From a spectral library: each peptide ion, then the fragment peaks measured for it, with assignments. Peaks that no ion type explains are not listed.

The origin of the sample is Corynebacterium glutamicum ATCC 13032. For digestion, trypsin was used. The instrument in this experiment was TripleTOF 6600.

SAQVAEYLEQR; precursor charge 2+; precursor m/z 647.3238
101.0712 762 imm(Q)
131.0822 457 a(2)
136.0752 373 imm(Y)
159.0781 408 b(2)
175.1205 525 y(1)
201.0889 163 int. AE
270.1097 141 b(3)-NH3
287.1371 362 b(3)
303.1776 606 y(2)
386.1983 143 b(4)
708.3631 641 y(5)
837.4076 376 y(6)
908.4504 999 y(7)
1007.5105 533 y(8)
How sure: near certain